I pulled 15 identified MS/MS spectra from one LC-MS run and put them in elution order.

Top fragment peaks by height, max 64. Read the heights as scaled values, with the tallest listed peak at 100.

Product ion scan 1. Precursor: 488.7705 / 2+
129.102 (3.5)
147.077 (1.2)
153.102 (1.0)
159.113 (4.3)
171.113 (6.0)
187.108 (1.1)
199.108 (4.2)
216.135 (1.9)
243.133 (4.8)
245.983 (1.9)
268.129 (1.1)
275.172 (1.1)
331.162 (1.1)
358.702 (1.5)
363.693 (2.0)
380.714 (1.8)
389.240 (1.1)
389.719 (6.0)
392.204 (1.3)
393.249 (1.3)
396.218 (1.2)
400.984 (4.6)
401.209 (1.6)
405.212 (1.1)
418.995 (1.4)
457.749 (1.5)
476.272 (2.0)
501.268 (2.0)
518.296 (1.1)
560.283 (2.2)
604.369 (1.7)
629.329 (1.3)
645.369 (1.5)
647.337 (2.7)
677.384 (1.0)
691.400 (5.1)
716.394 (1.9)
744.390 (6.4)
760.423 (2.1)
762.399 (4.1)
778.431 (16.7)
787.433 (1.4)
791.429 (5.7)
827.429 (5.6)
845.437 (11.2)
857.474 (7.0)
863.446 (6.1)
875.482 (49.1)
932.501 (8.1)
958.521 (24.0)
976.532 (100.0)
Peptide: TPSSKSKEL
Probability correct: 0.99
Modifications: none
Error: +2.8 ppm
Share of listed intensity explained: 70%
Source protein: Transducin-like enhancer protein 4 (TLE4, Q04727)
Organism: Homo sapiens
Neutral mass: 975.526 Da
Assigned peaks: 389.240 -> y3; 476.272 -> y4; 604.369 -> y5; 691.400 -> y6; 778.431 -> y7; 389.719 -> y7^2; 875.482 -> y8; 199.108 -> b2; 501.268 -> b5; 716.394 -> b7; 358.702 -> b7^2; 845.437 -> b8; 243.133 -> y2-18; 760.423 -> y7-18; 380.714 -> y7-18^2; 857.474 -> y8-18; 268.129 -> b3-18; 827.429 -> b8-18; 171.113 -> a2; 976.532 -> parent

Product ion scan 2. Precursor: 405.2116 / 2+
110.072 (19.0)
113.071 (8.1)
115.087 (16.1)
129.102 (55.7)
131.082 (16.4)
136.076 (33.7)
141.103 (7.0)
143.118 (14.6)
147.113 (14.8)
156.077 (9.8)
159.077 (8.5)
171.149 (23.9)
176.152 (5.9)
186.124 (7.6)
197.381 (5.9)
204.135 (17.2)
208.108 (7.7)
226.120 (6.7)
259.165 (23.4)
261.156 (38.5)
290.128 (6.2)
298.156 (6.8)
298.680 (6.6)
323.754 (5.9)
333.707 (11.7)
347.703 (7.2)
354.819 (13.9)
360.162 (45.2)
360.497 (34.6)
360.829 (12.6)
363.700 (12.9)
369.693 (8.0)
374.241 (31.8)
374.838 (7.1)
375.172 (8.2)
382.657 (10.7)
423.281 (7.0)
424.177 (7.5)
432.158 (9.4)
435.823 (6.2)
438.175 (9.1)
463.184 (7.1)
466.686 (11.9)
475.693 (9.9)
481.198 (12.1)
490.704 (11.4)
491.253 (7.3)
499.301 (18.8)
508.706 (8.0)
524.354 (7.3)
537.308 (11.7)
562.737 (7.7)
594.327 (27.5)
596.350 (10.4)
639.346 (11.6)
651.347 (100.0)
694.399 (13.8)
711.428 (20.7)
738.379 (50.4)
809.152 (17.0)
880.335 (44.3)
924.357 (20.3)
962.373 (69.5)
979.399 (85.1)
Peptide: ASGGYIGGK
Probability correct: 0.99
Modifications: none
Error: +0.9 ppm
Share of listed intensity explained: 35%
Source protein: Serine palmitoyltransferase 2 (SPTLC2, O15270)
Organism: Homo sapiens
Neutral mass: 808.409 Da
Assigned peaks: 147.113 -> y1; 204.135 -> y2; 261.156 -> y3; 374.241 -> y4; 537.308 -> y5; 594.327 -> y6; 651.347 -> y7; 738.379 -> y8; 369.693 -> y8^2; 159.077 -> b2; 129.102 -> y1-18; 186.124 -> y2-18; 131.082 -> a2; 136.076 -> immonium Y

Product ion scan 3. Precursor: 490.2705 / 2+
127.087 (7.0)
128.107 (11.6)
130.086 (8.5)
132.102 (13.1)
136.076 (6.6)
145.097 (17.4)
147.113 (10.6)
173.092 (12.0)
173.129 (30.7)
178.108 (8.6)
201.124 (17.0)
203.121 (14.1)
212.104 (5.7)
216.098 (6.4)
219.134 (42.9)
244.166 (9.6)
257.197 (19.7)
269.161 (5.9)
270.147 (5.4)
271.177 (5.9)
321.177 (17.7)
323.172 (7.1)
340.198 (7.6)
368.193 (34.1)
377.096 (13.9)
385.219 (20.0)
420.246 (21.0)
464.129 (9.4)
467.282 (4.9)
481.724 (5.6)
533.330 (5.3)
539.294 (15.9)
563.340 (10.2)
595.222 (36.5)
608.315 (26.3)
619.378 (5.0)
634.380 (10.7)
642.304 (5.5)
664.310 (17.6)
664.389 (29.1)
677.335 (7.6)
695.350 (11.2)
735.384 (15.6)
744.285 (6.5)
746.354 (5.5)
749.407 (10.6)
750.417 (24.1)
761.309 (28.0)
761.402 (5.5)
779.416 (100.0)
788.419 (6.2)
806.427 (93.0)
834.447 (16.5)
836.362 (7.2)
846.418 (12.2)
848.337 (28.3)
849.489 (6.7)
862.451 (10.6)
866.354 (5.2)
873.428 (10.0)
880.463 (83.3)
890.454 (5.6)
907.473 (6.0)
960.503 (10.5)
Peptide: VTDTTTTLK
Probability correct: 0.99
Modifications: none
Error: +3.2 ppm
Share of listed intensity explained: 28%
Source protein: Myosin-binding protein C, fast-type (MYBPC2, Q14324)
Organism: Homo sapiens
Neutral mass: 978.526 Da
Assigned peaks: 147.113 -> y1; 563.340 -> y5; 664.389 -> y6; 779.416 -> y7; 880.463 -> y8; 201.124 -> b2; 130.086 -> y1-17; 761.402 -> y7-18; 862.451 -> y8-18; 173.129 -> a2

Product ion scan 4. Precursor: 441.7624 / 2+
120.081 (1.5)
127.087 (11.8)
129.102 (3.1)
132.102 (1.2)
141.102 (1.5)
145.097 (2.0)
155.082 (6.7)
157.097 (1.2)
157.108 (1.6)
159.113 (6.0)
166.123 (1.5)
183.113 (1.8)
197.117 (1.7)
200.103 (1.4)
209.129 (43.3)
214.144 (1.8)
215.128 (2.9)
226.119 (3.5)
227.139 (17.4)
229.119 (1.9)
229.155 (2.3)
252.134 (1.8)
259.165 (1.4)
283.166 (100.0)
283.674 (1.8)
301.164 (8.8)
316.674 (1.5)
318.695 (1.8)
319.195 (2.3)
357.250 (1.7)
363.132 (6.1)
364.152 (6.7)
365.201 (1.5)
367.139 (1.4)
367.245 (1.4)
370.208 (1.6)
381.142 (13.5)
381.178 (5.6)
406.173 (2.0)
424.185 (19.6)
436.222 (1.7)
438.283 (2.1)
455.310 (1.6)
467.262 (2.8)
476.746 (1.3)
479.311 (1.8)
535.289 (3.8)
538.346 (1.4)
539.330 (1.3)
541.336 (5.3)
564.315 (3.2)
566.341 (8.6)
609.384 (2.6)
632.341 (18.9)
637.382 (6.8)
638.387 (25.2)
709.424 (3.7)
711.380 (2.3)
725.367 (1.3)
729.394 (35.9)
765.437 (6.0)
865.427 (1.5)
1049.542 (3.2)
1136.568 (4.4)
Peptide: RPLAQAQV
Probability correct: 0.90
Modifications: none
Error: +2.2 ppm
Share of listed intensity explained: 8%
Source protein: Cyclin-dependent kinase 20 (CDK20, Q8IZL9)
Organism: Homo sapiens
Neutral mass: 881.510 Da
Assigned peaks: 367.245 -> b3; 438.283 -> b4; 566.341 -> b5; 283.674 -> b5^2; 637.382 -> b6; 319.195 -> b6^2; 765.437 -> b7; 229.119 -> y2-17; 538.346 -> a5; 609.384 -> a6
Likely also present: GPPPPSGKF (2+), giving 155.082 -> b2; 252.134 -> b3; 535.289 -> y5; 632.341 -> y6; 729.394 -> y7

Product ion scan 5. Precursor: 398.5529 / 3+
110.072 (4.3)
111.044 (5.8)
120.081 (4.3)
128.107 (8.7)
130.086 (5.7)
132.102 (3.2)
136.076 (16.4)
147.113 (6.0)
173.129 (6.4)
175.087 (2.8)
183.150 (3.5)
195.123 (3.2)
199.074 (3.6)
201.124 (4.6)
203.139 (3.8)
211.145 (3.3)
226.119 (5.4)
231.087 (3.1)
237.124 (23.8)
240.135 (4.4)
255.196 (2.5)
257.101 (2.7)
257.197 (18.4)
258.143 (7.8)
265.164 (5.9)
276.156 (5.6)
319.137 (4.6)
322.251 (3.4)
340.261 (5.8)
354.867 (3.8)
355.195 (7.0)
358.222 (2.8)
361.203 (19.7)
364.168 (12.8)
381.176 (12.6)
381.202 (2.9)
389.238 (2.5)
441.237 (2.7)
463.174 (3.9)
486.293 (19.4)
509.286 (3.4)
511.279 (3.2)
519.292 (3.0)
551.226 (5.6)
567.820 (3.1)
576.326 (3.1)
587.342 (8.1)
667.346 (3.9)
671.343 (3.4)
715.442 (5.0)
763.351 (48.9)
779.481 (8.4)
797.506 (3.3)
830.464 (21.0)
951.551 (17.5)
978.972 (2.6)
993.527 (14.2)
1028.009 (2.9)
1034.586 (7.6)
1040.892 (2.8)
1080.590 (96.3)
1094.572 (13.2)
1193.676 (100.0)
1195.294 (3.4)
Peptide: VTYDKTPLEK
Probability correct: 0.99
Modifications: none
Error: +2.4 ppm
Share of listed intensity explained: 22%
Source protein: Protein tyrosine phosphatase type IVA 3 (PTP4A3, O75365)
Organism: Homo sapiens
Neutral mass: 1192.637 Da
Assigned peaks: 147.113 -> y1; 276.156 -> y2; 389.238 -> y3; 195.123 -> y3^2; 486.293 -> y4; 587.342 -> y5; 715.442 -> y6; 358.222 -> y6^2; 830.464 -> y7; 993.527 -> y8; 1094.572 -> y9; 201.124 -> b2; 130.086 -> y1-17; 258.143 -> y2-18; 173.129 -> a2; 441.237 -> TPLE internal; 136.076 -> immonium Y

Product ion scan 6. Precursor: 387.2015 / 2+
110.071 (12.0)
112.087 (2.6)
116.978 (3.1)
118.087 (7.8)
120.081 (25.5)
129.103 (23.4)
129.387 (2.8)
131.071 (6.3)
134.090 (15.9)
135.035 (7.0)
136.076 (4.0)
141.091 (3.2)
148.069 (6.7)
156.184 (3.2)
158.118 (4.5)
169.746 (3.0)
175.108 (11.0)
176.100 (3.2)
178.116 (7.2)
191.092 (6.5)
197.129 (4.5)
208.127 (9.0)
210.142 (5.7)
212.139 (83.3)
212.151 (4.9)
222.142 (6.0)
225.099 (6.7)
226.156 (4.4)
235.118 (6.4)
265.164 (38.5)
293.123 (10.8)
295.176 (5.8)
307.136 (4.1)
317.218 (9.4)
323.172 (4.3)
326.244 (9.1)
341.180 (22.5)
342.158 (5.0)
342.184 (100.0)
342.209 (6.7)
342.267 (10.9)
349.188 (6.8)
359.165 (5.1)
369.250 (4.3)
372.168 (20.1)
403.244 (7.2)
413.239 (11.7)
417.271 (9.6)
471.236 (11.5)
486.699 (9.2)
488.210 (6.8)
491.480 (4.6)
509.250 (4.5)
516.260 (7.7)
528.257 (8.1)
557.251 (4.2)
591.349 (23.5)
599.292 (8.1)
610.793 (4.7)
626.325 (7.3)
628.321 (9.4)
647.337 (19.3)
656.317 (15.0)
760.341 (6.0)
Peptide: FSHVGAGV
Probability correct: 0.99
Modifications: none
Error: +2.1 ppm
Share of listed intensity explained: 19%
Source protein: Collagen alpha-2(VI) chain (COL6A2, P12110)
Organism: Homo sapiens
Neutral mass: 772.388 Da
Assigned peaks: 118.087 -> y1; 175.108 -> y2; 626.325 -> y7; 372.168 -> b3; 471.236 -> b4; 528.257 -> b5; 599.292 -> b6; 656.317 -> b7; 628.321 -> a7; 110.071 -> immonium H; 120.081 -> immonium F

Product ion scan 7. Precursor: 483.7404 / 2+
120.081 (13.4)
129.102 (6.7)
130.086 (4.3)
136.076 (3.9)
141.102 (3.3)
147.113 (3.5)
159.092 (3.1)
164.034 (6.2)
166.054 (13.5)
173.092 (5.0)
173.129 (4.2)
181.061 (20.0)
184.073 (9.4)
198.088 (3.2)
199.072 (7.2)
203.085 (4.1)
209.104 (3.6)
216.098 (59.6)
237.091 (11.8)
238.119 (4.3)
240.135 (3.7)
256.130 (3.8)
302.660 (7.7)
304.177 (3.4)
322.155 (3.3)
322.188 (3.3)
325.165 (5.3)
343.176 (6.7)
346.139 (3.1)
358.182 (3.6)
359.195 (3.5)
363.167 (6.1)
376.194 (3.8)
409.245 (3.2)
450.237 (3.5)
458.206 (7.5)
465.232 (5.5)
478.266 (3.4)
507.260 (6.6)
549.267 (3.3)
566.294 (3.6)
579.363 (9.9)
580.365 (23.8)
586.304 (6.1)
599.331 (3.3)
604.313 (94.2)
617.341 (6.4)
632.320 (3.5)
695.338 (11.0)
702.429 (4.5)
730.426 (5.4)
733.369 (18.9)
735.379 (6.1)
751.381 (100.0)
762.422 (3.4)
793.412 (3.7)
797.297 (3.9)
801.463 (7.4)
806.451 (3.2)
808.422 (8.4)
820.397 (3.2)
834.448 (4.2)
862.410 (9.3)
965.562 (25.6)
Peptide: SQFPGTMAK
Probability correct: 0.99
Modifications: none
Error: +2.3 ppm
Share of listed intensity explained: 58%
Source protein: Stromal interaction molecule 2 (STIM2, Q9P246)
Organism: Homo sapiens
Neutral mass: 965.466 Da
Assigned peaks: 147.113 -> y1; 450.237 -> y4; 507.260 -> y5; 604.313 -> y6; 302.660 -> y6^2; 751.381 -> y7; 376.194 -> y7^2; 216.098 -> b2; 363.167 -> b3; 129.102 -> y1-18; 130.086 -> y1-17; 586.304 -> y6-18; 733.369 -> y7-18; 862.410 -> y8-17; 198.088 -> b2-18; 199.072 -> b2-17; 346.139 -> b3-17; 203.085 -> MA internal; 238.119 -> PGT-18 internal; 256.130 -> PGT internal; 458.206 -> PGTMA internal; 120.081 -> immonium F

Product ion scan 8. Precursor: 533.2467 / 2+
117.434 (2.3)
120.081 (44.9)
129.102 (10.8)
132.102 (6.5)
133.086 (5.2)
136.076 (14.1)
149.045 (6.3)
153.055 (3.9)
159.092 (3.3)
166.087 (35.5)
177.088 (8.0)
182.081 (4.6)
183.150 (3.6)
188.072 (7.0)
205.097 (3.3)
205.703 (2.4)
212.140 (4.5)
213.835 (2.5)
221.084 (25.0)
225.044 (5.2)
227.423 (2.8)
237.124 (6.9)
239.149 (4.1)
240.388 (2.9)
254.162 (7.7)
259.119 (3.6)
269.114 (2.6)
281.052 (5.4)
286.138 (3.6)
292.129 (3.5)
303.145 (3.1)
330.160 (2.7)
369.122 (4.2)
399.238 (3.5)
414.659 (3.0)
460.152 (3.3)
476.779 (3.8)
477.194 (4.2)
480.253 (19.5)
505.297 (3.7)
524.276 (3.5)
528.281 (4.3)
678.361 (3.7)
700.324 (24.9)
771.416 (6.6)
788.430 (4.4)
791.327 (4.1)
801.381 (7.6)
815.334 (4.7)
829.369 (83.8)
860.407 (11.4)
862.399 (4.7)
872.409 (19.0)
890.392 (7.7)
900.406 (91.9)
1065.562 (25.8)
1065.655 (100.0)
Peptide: RLEEGDEAF
Probability correct: 0.99
Modifications: none
Error: +1.3 ppm
Share of listed intensity explained: 45%
Source protein: LON peptidase N-terminal domain and RING finger protein 2 (LONRF2, Q1L5Z9)
Organism: Homo sapiens
Neutral mass: 1064.479 Da
Assigned peaks: 166.087 -> y1; 237.124 -> y2; 399.238 -> b3; 528.281 -> b4; 700.324 -> b6; 829.369 -> b7; 900.406 -> b8; 872.409 -> a8; 120.081 -> immonium F

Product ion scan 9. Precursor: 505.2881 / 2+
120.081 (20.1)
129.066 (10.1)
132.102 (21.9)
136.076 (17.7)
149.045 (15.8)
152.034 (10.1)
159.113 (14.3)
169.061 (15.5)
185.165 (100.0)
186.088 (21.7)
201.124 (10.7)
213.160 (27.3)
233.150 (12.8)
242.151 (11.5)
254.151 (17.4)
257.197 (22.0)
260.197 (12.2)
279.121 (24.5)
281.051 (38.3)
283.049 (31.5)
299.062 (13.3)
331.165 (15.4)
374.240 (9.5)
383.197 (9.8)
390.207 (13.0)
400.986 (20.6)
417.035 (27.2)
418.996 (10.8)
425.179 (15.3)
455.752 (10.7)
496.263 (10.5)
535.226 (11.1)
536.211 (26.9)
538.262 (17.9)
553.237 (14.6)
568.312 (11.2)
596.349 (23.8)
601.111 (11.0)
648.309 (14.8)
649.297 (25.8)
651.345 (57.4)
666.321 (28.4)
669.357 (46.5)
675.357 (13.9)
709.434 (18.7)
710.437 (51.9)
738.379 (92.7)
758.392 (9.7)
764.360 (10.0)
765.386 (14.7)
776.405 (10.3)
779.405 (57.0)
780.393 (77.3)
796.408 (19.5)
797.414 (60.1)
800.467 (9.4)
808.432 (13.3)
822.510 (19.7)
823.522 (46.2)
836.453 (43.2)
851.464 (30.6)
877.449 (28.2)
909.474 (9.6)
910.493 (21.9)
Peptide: VLQTGHELL
Probability correct: 0.99
Modifications: none
Error: +1.2 ppm
Share of listed intensity explained: 35%
Source protein: SEC14 domain and spectrin repeat-containing protein 1 (SESTD1, Q86VW0)
Organism: Homo sapiens
Neutral mass: 1008.562 Da
Assigned peaks: 132.102 -> y1; 568.312 -> y5; 669.357 -> y6; 797.414 -> y7; 910.493 -> y8; 455.752 -> y8^2; 213.160 -> b2; 765.386 -> b7; 383.197 -> b7^2; 651.345 -> y6-18; 779.405 -> y7-18; 780.393 -> y7-17; 390.207 -> y7-18^2; 185.165 -> a2; 425.179 -> TGHE internal

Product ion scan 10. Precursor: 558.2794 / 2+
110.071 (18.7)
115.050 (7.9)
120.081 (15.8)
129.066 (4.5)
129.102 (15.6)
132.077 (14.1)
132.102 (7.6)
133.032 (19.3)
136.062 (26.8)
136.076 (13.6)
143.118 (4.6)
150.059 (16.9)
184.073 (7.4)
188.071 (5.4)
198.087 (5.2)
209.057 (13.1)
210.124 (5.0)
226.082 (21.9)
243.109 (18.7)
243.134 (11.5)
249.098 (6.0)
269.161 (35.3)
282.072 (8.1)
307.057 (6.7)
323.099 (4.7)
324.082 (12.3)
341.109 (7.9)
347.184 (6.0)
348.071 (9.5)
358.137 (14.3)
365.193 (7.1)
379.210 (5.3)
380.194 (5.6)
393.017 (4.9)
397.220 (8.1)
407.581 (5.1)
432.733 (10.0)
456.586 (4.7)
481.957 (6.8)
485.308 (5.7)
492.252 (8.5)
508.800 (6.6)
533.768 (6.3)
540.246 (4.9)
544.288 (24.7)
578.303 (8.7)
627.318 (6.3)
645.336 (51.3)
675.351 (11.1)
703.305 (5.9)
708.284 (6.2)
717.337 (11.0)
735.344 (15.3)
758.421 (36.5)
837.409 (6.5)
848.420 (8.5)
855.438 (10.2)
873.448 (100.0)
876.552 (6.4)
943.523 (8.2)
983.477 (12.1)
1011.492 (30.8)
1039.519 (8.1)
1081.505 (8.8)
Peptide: NQDLTFQHI
Probability correct: 0.99
Modifications: none
Error: +3.2 ppm
Share of listed intensity explained: 47%
Source protein: Lysophospholipase-like protein 1 (LYPLAL1, Q5VWZ2)
Organism: Homo sapiens
Neutral mass: 1114.544 Da
Assigned peaks: 132.102 -> y1; 269.161 -> y2; 397.220 -> y3; 544.288 -> y4; 645.336 -> y5; 758.421 -> y6; 873.448 -> y7; 243.109 -> b2; 358.137 -> b3; 379.210 -> y3-18; 380.194 -> y3-17; 855.438 -> y7-18; 492.252 -> y8-18^2; 226.082 -> b2-17; 341.109 -> b3-17; 110.071 -> immonium H; 120.081 -> immonium F

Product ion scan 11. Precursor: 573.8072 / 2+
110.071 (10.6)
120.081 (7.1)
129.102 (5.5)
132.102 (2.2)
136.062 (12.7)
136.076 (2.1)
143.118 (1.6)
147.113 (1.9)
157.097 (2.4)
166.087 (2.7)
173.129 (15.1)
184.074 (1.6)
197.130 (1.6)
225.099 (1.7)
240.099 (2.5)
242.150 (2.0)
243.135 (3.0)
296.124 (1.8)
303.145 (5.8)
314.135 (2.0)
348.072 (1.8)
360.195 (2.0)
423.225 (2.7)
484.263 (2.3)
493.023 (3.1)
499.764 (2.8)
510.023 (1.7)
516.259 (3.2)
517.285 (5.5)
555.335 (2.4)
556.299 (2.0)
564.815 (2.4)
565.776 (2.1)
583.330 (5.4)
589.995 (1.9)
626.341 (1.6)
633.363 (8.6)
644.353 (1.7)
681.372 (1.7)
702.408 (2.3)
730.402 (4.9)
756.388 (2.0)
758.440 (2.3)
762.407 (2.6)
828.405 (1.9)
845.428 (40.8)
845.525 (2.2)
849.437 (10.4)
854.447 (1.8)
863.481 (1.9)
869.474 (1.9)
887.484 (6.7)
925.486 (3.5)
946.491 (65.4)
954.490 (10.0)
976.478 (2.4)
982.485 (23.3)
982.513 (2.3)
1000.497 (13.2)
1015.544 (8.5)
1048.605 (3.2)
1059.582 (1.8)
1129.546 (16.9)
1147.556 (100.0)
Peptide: SLPSEPIFEK
Probability correct: 0.99
Modifications: none
Error: +2.6 ppm
Share of listed intensity explained: 34%
Source protein: E3 ubiquitin-protein ligase Praja-2 (PJA2, O43164)
Organism: Homo sapiens
Neutral mass: 1145.600 Da
Assigned peaks: 147.113 -> y1; 423.225 -> y3; 633.363 -> y5; 762.407 -> y6; 849.437 -> y7; 946.491 -> y8; 1059.582 -> y9; 1000.497 -> b9; 129.102 -> y1-18; 982.485 -> b9-18; 173.129 -> a2; 296.124 -> PSE-18 internal; 314.135 -> PSE internal; 120.081 -> immonium F
Likely also present: RVNNVFDHF (2+), giving 166.087 -> y1; 303.145 -> y2; 484.263 -> b4; 583.330 -> b5; 730.402 -> b6; 845.428 -> b7

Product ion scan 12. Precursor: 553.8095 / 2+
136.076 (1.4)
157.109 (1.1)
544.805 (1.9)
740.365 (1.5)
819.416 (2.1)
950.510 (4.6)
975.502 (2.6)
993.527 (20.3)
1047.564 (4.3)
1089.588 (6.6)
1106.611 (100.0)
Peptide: RPAFFAERL
Probability correct: 0.85
Alternatives: something else (0.15)
Modifications: none
Error: +1.1 ppm
Share of listed intensity explained: 76%
Source protein: Annexin A7 (ANXA7, P20073)
Organism: Homo sapiens
Neutral mass: 1105.604 Da
Assigned peaks: 950.510 -> y8; 819.416 -> b7; 975.502 -> b8; 544.805 -> parent-18^2; 1106.611 -> parent

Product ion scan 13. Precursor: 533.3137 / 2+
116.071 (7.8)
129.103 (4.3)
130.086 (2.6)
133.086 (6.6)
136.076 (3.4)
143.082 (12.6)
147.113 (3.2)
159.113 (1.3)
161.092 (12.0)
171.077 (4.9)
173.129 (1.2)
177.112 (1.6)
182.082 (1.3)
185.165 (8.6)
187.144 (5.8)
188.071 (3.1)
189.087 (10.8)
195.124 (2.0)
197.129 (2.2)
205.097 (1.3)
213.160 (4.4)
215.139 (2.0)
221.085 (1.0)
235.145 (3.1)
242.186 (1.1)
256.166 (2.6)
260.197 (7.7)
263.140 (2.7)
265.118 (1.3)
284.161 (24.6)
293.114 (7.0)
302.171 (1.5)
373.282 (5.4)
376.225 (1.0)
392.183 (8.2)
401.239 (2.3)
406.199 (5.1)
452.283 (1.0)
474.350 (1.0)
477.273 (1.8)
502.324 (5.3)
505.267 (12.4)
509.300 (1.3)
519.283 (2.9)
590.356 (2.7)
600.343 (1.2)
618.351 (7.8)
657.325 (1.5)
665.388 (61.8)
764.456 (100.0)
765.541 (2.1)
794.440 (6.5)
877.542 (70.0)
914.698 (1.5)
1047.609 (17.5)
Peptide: STIVYEILK
Probability correct: 0.99
Modifications: none
Error: +1.0 ppm
Share of listed intensity explained: 82%
Source protein: Anoctamin-1 (ANO1, Q5XXA6)
Organism: Homo sapiens
Neutral mass: 1064.613 Da
Assigned peaks: 147.113 -> y1; 260.197 -> y2; 373.282 -> y3; 502.324 -> y4; 665.388 -> y5; 764.456 -> y6; 877.542 -> y7; 189.087 -> b2; 302.171 -> b3; 401.239 -> b4; 129.103 -> y1-18; 130.086 -> y1-17; 242.186 -> y2-18; 171.077 -> b2-18; 284.161 -> b3-18; 161.092 -> a2; 185.165 -> IV-28 internal; 187.144 -> TI-28 internal; 197.129 -> TI-18 internal; 213.160 -> IV internal; 215.139 -> TI internal; 235.145 -> VY-28 internal; 263.140 -> VY internal; 265.118 -> YE-28 internal; 293.114 -> YE internal; 376.225 -> IVY internal; 392.183 -> VYE internal; 406.199 -> YEI internal; 477.273 -> TIVY internal; 505.267 -> IVYE internal; 519.283 -> YEIL internal; 136.076 -> immonium Y

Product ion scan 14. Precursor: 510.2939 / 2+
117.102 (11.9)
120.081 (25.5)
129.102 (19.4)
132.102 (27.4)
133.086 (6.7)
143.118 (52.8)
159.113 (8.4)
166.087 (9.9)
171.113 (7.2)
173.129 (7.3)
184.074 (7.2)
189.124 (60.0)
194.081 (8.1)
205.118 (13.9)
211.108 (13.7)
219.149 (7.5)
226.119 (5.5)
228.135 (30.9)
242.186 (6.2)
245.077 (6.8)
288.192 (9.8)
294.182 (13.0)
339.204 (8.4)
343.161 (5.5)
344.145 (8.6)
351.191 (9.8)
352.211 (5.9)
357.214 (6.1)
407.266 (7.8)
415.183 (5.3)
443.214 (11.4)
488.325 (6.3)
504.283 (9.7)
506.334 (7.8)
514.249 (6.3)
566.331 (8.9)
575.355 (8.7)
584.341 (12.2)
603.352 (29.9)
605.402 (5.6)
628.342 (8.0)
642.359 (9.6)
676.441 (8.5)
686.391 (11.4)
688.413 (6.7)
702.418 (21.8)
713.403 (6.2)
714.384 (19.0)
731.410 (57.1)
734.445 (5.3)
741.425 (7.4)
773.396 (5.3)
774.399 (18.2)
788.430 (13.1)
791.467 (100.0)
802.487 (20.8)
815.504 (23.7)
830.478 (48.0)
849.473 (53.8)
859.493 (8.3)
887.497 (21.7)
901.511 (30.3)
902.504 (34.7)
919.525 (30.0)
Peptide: AVDEVVLKF
Probability correct: 0.99
Modifications: none
Error: +3.3 ppm
Share of listed intensity explained: 19%
Source protein: Procollagen-lysine,2-oxoglutarate 5-dioxygenase 2 (PLOD2, O00469)
Organism: Homo sapiens
Neutral mass: 1018.573 Da
Assigned peaks: 166.087 -> y1; 294.182 -> y2; 407.266 -> y3; 506.334 -> y4; 605.402 -> y5; 734.445 -> y6; 849.473 -> y7; 171.113 -> b2; 415.183 -> b4; 514.249 -> b5; 488.325 -> y4-18; 143.118 -> a2; 120.081 -> immonium F
Likely also present: VQDKLFVGL (2+), giving 132.102 -> y1; 189.124 -> y2; 228.135 -> b2; 288.192 -> y3; 343.161 -> b3; 584.341 -> b5; 676.441 -> y6; 731.410 -> b6; 791.467 -> y7; 830.478 -> b7; 887.497 -> b8; 919.525 -> y8

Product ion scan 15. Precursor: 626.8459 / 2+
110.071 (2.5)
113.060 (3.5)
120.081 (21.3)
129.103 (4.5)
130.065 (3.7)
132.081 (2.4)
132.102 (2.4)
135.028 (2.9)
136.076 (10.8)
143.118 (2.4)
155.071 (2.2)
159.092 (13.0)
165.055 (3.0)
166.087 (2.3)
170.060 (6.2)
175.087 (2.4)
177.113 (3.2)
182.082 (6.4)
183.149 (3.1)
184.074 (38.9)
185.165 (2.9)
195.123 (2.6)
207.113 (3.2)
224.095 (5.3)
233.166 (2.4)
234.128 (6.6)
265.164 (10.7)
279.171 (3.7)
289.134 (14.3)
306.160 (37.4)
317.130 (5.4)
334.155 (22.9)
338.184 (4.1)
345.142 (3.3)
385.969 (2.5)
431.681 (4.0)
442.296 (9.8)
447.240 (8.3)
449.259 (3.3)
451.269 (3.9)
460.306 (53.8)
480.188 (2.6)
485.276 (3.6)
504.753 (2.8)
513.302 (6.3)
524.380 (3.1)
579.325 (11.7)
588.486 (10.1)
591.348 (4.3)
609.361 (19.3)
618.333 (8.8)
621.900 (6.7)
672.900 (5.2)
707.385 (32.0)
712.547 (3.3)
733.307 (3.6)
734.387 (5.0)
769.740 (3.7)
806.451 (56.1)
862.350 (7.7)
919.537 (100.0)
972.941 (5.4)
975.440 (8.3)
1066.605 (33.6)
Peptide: WFLVQQLRY
Probability correct: 0.99
Modifications: none
Error: +0.7 ppm
Share of listed intensity explained: 54%
Source protein: Peroxisome assembly protein 12 (PEX12, O00623)
Organism: Homo sapiens
Neutral mass: 1251.677 Da
Assigned peaks: 182.082 -> y1; 338.184 -> y2; 451.269 -> y3; 579.325 -> y4; 707.385 -> y5; 806.451 -> y6; 919.537 -> y7; 1066.605 -> y8; 334.155 -> b2; 447.240 -> b3; 306.160 -> a2; 618.333 -> parent-17^2; 120.081 -> immonium F; 136.076 -> immonium Y; 159.092 -> immonium W

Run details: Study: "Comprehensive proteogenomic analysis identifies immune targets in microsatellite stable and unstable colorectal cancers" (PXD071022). This sample is of Homo sapiens origin. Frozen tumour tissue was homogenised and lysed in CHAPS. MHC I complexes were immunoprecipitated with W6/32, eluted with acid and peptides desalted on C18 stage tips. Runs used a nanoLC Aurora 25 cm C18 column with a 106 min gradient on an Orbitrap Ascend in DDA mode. Conditions of this sample: material: primary tumor tissue (colon); clinical group: gastrointestinal stromal tumor; extract: HLA class I peptides (W6/32 immunoprecipitation). Keep in mind that nobody digested this sample with a protease before measuring it. Mass spectrometer: Orbitrap Ascend.